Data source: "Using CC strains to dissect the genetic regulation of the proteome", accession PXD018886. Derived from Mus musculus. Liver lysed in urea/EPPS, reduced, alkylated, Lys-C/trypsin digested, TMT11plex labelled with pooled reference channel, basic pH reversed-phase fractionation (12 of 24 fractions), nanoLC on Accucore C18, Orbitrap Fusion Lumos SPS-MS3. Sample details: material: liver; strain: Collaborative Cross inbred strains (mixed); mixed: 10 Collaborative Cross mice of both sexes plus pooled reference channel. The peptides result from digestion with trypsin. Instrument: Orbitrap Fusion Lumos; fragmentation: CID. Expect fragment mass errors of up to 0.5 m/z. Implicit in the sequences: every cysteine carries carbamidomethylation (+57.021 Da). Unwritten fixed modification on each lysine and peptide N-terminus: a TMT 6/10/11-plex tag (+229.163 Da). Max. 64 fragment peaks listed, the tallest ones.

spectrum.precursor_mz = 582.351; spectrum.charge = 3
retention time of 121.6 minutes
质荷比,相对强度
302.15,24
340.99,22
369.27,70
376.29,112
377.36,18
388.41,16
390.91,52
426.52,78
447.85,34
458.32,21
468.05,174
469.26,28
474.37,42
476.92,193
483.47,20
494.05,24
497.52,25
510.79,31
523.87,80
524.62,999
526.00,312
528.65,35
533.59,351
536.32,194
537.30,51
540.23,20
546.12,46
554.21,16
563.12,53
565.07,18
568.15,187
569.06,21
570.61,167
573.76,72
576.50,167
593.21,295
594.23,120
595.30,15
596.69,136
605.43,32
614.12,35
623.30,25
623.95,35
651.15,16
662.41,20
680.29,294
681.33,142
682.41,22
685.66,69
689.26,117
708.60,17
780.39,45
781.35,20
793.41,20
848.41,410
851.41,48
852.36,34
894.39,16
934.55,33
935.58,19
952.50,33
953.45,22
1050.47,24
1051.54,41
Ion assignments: y1 = 376.29; y2 = 536.32; y3 = 593.21; y4 = 680.29; y5 = 793.41; y6 = 894.39; y6++ = 447.85; b4 = 568.15; b6 = 780.39; b7 = 851.41; b8 = 952.50; b8++ = 476.92; b9++ = 533.59; b11++ = 605.43; b8-H2O = 934.55; b8-H2O++ = 468.05; b9-H2O++ = 524.62; b11-H2O++ or b11-NH3++ = 596.69; precursor-H2O+++ = 576.50; y1 isotope = 377.36; y2 isotope = 537.30; b4 isotope = 569.06; y3 isotope = 594.23; b6 isotope = 781.35; b8-H2O isotope = 935.58; b8 isotope = 953.45
Hits:
1) PIAGLVATLSGCK: 0.99
Modified residues: only the fixed ones
Chemical formula: C72[13C]8H139N17[15N]2O21S
Residues the ladder does not order: P1-G4, L5-V6